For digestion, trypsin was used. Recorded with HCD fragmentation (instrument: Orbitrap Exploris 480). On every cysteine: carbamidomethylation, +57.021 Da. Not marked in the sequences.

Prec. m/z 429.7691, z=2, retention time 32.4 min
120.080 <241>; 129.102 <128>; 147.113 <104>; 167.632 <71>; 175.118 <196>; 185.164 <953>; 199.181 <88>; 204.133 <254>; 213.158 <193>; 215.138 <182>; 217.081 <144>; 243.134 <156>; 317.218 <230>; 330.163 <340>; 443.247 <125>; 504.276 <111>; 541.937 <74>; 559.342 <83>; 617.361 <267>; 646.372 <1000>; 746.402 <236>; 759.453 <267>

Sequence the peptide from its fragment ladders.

With a charge of 2+, the precursor at m/z 429.7691 amounts to 857.524 Da as a neutral molecule.

From a start of water plus a proton (19.018), the y ions read from the C-terminal end:
y1 147.113: +128.095 = K
y2 204.133: +57.020 = G
y3 317.218: +113.085 = L/I
y5 559.342: +242.124 = maybe E + L/I, or K + N; order not shown
y6 646.372: +87.030 = S
y7 759.453: +113.081 = L/I
Subtract the last y ion from the whole peptide (MH+): 99.08 = V

Putting the steps together: VLS<242.124>LGK. This is not a full sequence. L = Leu or Ile.

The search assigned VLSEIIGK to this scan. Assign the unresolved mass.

- EI: calculated 242.127, observed 242.124
Total: 857.522 Da calculated, 857.524 Da from the precursor.

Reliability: 99%
Explained peaks: y1-18 at 129.102 | y1 at 147.113 | a2 at 185.164 | y2 at 204.133 | b2 at 213.158 | int(EI-28) at 215.138 | int(SE) at 217.081 | int(EI) at 243.134 | y3 at 317.218 | int(LSE) at 330.163 | int(LSEI) at 443.247 | y5 at 559.342 | y6 at 646.372 | y7 at 759.453